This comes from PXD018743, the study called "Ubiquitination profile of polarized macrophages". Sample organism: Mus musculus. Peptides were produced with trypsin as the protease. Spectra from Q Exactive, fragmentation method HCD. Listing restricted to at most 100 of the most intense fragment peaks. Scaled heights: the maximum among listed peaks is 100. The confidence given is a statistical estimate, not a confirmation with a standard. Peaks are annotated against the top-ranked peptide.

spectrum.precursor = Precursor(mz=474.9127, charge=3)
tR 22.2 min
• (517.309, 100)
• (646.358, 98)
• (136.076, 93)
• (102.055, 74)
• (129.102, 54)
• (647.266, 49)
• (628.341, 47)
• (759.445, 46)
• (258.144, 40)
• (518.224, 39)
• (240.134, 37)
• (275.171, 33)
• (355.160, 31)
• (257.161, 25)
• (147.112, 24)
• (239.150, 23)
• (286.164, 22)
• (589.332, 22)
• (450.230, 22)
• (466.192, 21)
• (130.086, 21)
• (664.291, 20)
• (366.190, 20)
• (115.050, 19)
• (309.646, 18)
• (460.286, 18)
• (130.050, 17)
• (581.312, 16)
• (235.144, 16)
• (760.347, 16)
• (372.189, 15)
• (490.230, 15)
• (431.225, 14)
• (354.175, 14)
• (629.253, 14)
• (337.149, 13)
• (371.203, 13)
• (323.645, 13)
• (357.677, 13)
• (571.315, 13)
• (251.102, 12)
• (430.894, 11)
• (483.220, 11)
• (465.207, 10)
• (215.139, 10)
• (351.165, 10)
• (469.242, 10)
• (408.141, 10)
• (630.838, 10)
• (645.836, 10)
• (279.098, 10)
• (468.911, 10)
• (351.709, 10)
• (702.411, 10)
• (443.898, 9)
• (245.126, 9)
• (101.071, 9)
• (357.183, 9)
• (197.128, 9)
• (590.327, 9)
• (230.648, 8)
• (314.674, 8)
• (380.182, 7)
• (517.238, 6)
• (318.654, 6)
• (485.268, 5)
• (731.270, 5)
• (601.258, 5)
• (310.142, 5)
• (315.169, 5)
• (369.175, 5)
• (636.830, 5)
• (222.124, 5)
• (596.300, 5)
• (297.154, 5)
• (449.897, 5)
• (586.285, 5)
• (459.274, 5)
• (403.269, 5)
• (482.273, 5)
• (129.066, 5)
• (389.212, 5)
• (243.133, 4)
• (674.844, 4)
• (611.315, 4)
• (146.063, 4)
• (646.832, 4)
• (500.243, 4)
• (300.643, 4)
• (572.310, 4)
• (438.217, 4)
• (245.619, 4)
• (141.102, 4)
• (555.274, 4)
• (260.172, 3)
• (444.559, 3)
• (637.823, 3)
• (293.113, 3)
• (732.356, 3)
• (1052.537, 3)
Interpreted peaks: a(1) 101.071; imm E 102.055; y(1)-H2O 129.102; y(1)-NH3 130.086; imm Y 136.076; y(1) 147.112; int. EL-CO 215.139; b(2)-H2O 239.150; b(2)-NH3 240.134; int. EL 243.133; int. DY-CO 251.102; b(2) 257.161; y(2)-NH3 258.144; y(2) 275.171; int. DY 279.098; int. YE 293.113; y(4)-H2O^2 314.674; y(4)-NH3^2 315.169; b(5)-H2O^2 323.645; b(3)-H2O 354.175; b(3)-NH3 355.160; int. K(gg)Q 371.203; b(3) 372.189; b(6)-H2O^2 380.182; int. DYE 408.141; parent-H2O^3 468.911; parent-NH3^3 469.242; int. LEK(gg) 485.268; int. EK(gg)Q 500.243; b(4)-H2O 517.238; y(3) 517.309; b(4)-NH3 518.224; y(4)-H2O 628.341; y(4) 646.358; b(5)-NH3 647.266; b(5) 664.291; y(5) 759.445; b(6)-NH3 760.347
Possible identities:
1. QKDYELEK(gg)QK | 0.99
Modified residues: a diglycine remnant of ubiquitin on K8; Calculated monoisotopic mass: 1421.7151 Da; Intensity explained: 65%; Cleavages seen: 7 of 9; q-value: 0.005; From protein: Nuclear factor erythroid 2-related factor 2 (Nfe2l2, Q60795); Position in protein: 43-52; Precursor neutral mass: 1421.716 Da; Residues whose order the peaks leave open: Q1-K2, Y4-E5